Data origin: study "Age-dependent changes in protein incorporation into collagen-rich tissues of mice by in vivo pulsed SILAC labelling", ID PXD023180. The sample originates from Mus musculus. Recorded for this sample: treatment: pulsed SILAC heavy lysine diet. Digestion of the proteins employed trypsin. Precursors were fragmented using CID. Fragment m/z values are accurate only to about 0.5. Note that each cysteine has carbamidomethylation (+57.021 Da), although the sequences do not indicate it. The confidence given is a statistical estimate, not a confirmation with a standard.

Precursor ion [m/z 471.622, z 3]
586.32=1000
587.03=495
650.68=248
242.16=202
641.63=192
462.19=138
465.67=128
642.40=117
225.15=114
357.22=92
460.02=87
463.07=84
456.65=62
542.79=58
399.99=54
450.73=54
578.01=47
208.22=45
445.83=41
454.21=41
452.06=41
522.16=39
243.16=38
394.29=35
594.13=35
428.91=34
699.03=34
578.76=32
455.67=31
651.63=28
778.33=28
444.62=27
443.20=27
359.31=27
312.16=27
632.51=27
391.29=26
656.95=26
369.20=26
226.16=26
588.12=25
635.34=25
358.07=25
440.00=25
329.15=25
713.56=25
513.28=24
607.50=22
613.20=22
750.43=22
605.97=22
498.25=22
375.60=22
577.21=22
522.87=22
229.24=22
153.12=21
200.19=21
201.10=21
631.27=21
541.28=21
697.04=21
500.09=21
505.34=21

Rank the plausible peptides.
1) IQSSLK[Label:13C(6)]DLQLQK[Label:13C(6)], 99%

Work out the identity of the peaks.
153.12 y1 +K[Label:13C(6)]
394.29 y3 +LQ
635.34 y5 +LQ
750.43 y6 +D
586.32 y10^2
650.68 y11^2 +Q
242.16 b2 +IQ
329.15 b3 +S
641.63 y11-H2O^2
225.15 b2-NH3
465.67 p-H2O^3